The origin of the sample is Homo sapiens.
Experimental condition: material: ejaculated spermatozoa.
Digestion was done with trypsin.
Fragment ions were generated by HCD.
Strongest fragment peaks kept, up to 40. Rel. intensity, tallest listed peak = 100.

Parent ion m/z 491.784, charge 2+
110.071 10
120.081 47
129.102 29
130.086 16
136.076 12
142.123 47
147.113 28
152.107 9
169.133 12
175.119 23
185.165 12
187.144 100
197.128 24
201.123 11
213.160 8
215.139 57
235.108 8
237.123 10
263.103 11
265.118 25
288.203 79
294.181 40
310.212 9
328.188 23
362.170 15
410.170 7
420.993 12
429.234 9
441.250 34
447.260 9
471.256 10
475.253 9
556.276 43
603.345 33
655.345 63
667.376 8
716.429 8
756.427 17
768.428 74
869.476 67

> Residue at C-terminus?
K = lysine.

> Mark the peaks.
147.11	y1
294.18	y2
441.25	y3
556.28	y4
655.35	y5
768.43	y6
869.48	y7
215.14	b2
129.10	y1-H2O
130.09	y1-NH3
197.13	b2-H2O
310.21	b3-H2O
187.14	a2
185.17	int(IV-CO)
213.16	int(IV)
235.11	int(DF-CO)
263.10	int(DF)
328.19	int(IVD)
362.17	int(VDF)
410.17	int(DFF)
429.23	int(TIVD)
475.25	int(IVDF)
120.08	imm F

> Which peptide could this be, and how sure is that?
ITIVDFFK, 99%

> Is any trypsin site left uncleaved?
It has none.

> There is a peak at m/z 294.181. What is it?
m/z 294.181 is y2: the last 2 residues (FK), charge 1+.